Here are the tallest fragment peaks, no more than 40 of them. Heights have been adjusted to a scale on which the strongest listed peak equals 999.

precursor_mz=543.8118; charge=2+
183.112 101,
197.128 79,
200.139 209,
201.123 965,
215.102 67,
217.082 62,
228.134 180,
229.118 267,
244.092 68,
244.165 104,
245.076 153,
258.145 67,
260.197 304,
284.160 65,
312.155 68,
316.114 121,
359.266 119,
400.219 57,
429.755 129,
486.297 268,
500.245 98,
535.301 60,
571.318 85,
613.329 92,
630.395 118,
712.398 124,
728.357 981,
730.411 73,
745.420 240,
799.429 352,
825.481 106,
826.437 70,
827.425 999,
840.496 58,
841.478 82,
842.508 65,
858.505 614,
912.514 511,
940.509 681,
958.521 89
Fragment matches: 201.123 a2, 215.102 internal-DV, 229.118 b2, 260.197 y2, 359.266 y3, 429.755 y7 2+, 486.297 y8 2+, 500.245 internal-LDRD, 535.301 precursor-NH3 2+, 613.329 b5, 630.395 y5, 728.357 b6, 745.420 y6, 799.429 a7, 827.425 b7, 840.496 y7-H2O, 841.478 y7-NH3, 858.505 y7, 912.514 a8, 940.509 b8
Assignment: DLLDRDVLK
Reliability: high
Other contenders: none found
Mods: none | Monoisotopic mass: 1085.6081 Da | Backbone bonds with an ion: 8 of 8 | From protein: Adenylosuccinate synthetase (purA, Q8KAK6) | Protein's organism: Chlorobaculum tepidum | Order taken from the database: none

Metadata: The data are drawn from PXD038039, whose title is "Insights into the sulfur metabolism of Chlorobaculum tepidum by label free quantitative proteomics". organism=Chlorobaculum tepidum TLS. Experimental condition: material: whole cell lysate; time: 40 hours post incubation. Digested with trypsin. The fragmentation method was HCD.